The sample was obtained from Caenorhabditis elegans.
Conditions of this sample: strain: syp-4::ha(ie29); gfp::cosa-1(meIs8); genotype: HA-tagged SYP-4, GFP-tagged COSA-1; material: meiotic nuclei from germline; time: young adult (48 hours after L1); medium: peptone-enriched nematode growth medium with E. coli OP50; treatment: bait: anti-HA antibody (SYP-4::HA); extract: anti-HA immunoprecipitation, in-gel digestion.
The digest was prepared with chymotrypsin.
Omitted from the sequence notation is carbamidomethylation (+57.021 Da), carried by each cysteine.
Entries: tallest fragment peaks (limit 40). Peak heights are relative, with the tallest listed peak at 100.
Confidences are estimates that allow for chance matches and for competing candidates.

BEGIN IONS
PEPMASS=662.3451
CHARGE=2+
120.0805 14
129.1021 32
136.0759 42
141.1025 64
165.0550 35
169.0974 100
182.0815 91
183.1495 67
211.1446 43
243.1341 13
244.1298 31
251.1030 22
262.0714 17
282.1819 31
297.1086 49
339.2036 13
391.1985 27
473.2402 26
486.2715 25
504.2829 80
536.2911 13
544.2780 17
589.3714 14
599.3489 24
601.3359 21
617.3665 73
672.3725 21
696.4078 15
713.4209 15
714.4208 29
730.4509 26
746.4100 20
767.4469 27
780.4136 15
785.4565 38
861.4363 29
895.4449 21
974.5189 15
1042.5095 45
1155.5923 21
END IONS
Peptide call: APLFDKIIEDY
Probability correct: 99%
Modified residues: none | Calculated mass: 1322.6758 Da | Matched intensity: 71% | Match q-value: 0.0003 | Stretches of unproven order: A1-P2, I8-E9
Peak assignments: {"120.0805": "imm F", "136.0759": "imm Y", "141.1025": "a2", "169.0974": "b2", "182.0815": "y1", "183.1495": "internal PL-28", "211.1446": "internal PL", "243.1341": "internal IE", "244.1298": "internal DK", "282.1819": "b3", "297.1086": "y2", "391.1985": "internal FDK", "473.2402": "internal PLFD", "504.2829": "internal LFDK", "544.2780": "b5", "601.3359": "internal PLFDK", "672.3725": "b6", "714.4208": "internal PLFDKI", "767.4469": "b7-18", "780.4136": "y6", "785.4565": "b7", "895.4449": "y7", "1042.5095": "y8", "1155.5923": "y9"}